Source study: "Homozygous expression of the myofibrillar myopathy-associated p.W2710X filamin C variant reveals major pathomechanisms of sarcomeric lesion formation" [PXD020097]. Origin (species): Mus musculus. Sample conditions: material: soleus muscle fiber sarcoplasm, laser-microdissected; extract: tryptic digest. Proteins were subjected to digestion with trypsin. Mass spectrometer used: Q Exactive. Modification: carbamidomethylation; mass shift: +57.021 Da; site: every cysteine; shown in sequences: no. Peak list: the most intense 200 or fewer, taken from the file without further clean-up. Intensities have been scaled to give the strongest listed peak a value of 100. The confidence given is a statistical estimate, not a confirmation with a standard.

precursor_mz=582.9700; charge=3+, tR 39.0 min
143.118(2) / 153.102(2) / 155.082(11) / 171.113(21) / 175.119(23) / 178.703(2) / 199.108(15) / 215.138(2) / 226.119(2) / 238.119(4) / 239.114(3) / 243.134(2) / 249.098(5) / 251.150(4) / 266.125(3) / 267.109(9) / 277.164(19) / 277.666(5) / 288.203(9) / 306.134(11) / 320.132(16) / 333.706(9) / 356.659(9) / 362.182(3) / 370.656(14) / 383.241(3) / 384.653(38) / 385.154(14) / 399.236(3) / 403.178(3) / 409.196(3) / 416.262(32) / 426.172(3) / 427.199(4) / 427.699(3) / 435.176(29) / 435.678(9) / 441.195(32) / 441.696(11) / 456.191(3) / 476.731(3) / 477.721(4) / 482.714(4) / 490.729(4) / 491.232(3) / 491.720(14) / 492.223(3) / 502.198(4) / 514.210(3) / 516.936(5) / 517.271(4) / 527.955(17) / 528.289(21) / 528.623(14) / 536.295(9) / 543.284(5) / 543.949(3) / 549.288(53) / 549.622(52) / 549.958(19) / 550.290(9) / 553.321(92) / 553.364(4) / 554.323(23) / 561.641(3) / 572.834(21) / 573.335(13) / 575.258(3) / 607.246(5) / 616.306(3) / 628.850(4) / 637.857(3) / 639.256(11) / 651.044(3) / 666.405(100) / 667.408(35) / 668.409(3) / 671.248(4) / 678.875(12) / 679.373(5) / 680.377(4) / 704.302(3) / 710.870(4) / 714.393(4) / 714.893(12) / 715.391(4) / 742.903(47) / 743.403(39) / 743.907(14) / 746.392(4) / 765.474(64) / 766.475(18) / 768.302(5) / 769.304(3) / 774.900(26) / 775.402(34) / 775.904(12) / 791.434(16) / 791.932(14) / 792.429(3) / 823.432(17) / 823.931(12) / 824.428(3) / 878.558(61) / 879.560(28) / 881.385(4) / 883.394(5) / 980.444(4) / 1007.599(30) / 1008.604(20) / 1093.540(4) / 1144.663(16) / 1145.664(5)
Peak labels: 175.119 is y1, 288.203 is y2, 416.262 is y3, 553.321 is y4, 277.164 is y4^2+, 666.405 is y5, 333.706 is y5^2+, 765.474 is y6, 383.241 is y6^2+, 878.558 is y7, 1007.599 is y8, 1144.663 is y9, 572.834 is y9^2+, 710.870 is y11^2+, 746.392 is y12^2+, 774.900 is y13^2+, 516.936 is y13^3+, 823.432 is y14^2+, 549.288 is y14^3+, 199.108 is b2, 370.656 is b7^2+, 435.176 is b8^2+, 491.720 is b9^2+, 399.236 is y3-NH3, 536.295 is y4-NH3, 678.875 is y11-CH4SO^2+, 714.393 is y12-CH4SO^2+, 742.903 is y13-CH4SO^2+, 791.434 is y14-CH4SO^2+, 238.119 is b3-H2O, 456.191 is b5-H2O, 426.172 is b8-H2O^2+, 482.714 is b9-H2O^2+, 171.113 is a2, 561.641 is parent-CH4SO^3+, 155.082 is internal PG, 215.138 is internal EL-CO, 226.119 is internal PGA, 239.114 is internal EH-CO, 243.134 is internal EL, 249.098 is internal EH-H2O, 251.150 is internal LH, 266.125 is internal HQ, 267.109 is internal EH, 502.198 is internal PGAM[+15.9949]E, 639.256 is internal PGAM[+15.9949]EH, 277.666 is y4^2+ isotope, 435.678 is b8^2+ isotope, 492.223 is b9^2+ isotope, 517.271 is y13^3+ isotope, 549.622 is y14^3+ isotope, 549.958 is y14^3+ 2nd isotope, 550.290 is y14^3+ 3rd isotope, 554.323 is y4 isotope, 573.335 is y9^2+ isotope, 667.408 is y5 isotope, 668.409 is y5 2nd isotope, 679.373 is y11-CH4SO^2+ isotope, 743.403 is y13-CH4SO^2+ isotope, 743.907 is y13-CH4SO^2+ 2nd isotope, 766.475 is y6 isotope, 775.402 is y13^2+ isotope, 775.904 is y13^2+ 2nd isotope, 791.932 is y14-CH4SO^2+ isotope, 792.429 is y14-CH4SO^2+ 2nd isotope, 823.931 is y14^2+ isotope, 824.428 is y14^2+ 2nd isotope, 879.560 is y7 isotope, 1008.604 is y8 isotope, 1145.664 is y9 isotope
Plausible peptides: {"TPGAM[+15.9949]EHELVLHQLR": 0.99}
PTMs: oxidation on M5; Molecular formula: C75H123N23O23S; Precursor error: -0.1 ppm; Share of listed intensity explained: 80%; Backbone bonds with an ion: 13 of 14; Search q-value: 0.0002; Order not shown by the fragments: M5-E6